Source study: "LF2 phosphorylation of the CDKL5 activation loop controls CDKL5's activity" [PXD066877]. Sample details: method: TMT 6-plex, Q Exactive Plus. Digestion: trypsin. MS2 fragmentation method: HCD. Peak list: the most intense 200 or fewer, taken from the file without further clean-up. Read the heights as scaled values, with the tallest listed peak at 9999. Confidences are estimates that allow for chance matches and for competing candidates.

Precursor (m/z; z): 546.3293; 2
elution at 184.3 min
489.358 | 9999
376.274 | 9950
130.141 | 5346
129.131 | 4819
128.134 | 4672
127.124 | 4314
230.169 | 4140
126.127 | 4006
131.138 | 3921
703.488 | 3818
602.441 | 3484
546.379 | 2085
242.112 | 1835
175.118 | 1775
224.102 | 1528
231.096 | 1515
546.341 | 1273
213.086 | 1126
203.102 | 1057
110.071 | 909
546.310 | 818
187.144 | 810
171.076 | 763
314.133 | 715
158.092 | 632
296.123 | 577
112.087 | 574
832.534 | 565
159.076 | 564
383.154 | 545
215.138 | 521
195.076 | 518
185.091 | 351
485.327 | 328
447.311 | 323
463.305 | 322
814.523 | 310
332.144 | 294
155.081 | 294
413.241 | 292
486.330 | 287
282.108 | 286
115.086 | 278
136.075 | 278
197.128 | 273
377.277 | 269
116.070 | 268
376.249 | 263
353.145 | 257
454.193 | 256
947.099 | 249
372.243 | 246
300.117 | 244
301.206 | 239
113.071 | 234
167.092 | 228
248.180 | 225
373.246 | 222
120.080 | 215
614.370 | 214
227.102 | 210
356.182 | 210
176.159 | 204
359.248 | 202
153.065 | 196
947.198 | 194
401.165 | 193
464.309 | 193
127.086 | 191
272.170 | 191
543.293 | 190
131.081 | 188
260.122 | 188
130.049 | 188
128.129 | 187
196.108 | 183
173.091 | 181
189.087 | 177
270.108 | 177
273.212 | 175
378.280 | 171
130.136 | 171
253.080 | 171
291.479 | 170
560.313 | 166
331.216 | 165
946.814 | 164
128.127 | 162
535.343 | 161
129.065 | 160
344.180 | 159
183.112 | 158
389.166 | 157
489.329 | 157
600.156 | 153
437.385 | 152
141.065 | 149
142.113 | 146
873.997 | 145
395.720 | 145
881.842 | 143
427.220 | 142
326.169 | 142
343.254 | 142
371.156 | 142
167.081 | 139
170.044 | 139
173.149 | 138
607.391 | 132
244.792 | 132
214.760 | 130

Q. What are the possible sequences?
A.
#1 ASTETLLK[TMT6plex], firm

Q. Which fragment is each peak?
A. 126.127: tag reporter, 127.124: tag reporter, 128.127: tag reporter, 128.129: tag reporter, 128.134: tag reporter, 129.131: tag reporter, 130.136: tag reporter, 130.141: tag reporter, 131.138: tag reporter, 141.065: b2-H2O, 159.076: b2, 171.076: internal ST-H2O, 187.144: internal TL-CO, 189.087: internal ST, 197.128: internal TL-H2O, 203.102: internal TE-CO, 213.086: internal TE-H2O, 215.138: internal TL, 230.169: whole tag, 231.096: internal TE, 242.112: b3-H2O, 260.122: b3, 314.133: internal TET-H2O, 326.169: internal ETL-H2O, 332.144: internal TET, 344.180: internal ETL, 359.248: y1-NH3, 371.156: b4-H2O, 376.274: y1, 377.277: y1 M+1, 389.166: b4, 489.358: y2, 602.441: y3, 703.488: y4, 814.523: y5-H2O, 832.534: y5

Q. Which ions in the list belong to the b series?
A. b2, b3 and b4.

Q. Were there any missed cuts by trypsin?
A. No missed sites.